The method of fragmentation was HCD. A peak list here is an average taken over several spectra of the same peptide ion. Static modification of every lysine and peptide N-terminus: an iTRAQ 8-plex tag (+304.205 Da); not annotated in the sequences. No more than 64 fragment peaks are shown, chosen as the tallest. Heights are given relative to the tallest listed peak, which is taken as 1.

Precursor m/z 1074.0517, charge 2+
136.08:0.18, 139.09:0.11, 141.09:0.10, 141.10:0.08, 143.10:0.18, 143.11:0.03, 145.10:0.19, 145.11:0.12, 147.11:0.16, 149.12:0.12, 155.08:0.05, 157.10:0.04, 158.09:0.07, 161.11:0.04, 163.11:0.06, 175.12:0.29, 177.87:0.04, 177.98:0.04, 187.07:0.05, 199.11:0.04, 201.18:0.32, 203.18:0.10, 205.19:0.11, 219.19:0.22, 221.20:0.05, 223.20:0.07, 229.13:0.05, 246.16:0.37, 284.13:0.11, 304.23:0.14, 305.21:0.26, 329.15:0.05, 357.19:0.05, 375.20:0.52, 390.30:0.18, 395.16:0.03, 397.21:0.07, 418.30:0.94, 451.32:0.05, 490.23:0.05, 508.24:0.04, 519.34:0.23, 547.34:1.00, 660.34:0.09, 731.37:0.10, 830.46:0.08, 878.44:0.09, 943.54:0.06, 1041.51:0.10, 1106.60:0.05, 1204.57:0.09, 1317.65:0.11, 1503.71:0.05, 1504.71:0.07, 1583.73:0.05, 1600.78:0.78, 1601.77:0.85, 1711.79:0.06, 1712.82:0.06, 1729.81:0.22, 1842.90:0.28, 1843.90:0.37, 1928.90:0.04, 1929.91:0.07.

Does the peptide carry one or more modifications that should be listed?
No modification to report.

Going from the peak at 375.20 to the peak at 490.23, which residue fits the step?
The distance between the peaks is 115.03, which fits the residue mass of aspartate (D), 115.03.

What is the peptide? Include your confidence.
LEPGELYYFAGIDEAR
P(correct): 99%
Other possibilities: n/a

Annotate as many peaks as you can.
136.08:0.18 immonium Y, 139.09:0.11 ?, 141.09:0.10 ?, 141.10:0.08 ?, 143.10:0.18 ?, 143.11:0.03 ?, 145.10:0.19 ?, 145.11:0.12 ?, 147.11:0.16 ?, 149.12:0.12 ?, 155.08:0.05 PG internal, 157.10:0.04 ?, 158.09:0.07 y_1-NH3+, 161.11:0.04 ?, 163.11:0.06 ?, 175.12:0.29 y_1+, 177.87:0.04 ?, 177.98:0.04 ?, 187.07:0.05 GE internal, 199.11:0.04 ?, 201.18:0.32 ?, 203.18:0.10 ?, 205.19:0.11 ?, 219.19:0.22 ?, 221.20:0.05 ?, 223.20:0.07 ?, 229.13:0.05 y_2-NH3+, 246.16:0.37 y_2+, 284.13:0.11 EPG internal, 304.23:0.14 ?, 305.21:0.26 whole tag, 329.15:0.05 ?, 357.19:0.05 y_3-H2O+, 375.20:0.52 y_3+, 390.30:0.18 a_1+, 395.16:0.03 ?, 397.21:0.07 PGEL internal, 418.30:0.94 b_1+, 451.32:0.05 ?, 490.23:0.05 y_4+, 508.24:0.04 ?, 519.34:0.23 a_2+, 547.34:1.00 b_2+, 660.34:0.09 y_6+, 731.37:0.10 y_7+, 830.46:0.08 b_5+, 878.44:0.09 y_8+, 943.54:0.06 b_6+, 1041.51:0.10 y_9+, 1106.60:0.05 b_7+, 1204.57:0.09 y_10+, 1317.65:0.11 y_11+, 1503.71:0.05 y_13+, 1504.71:0.07 y_13+ isotope, 1583.73:0.05 y_14-NH3+, 1600.78:0.78 y_14+, 1601.77:0.85 y_14+ isotope, 1711.79:0.06 y_15-H2O+, 1712.82:0.06 y_15-H2O+ isotope, 1729.81:0.22 y_15+, 1842.90:0.28 ?, 1843.90:0.37 ?, 1928.90:0.04 ?, 1929.91:0.07 ?.

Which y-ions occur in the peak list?
y1, y2, y3, y4, y6, y7, y8, y9, y10, y11, y13, y14 and y15.

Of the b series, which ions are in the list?
b1, b2, b5, b6 and b7.

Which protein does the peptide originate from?
3-hydroxyacyl-[acyl-carrier-protein] dehydratase FabZ (fabZ, P0A6Q6), residues 85 to 100.

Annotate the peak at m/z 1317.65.
The m/z 1317.65 peak is y_11+, meaning the last 11 residues (LYYFAGIDEAR), charge 1+.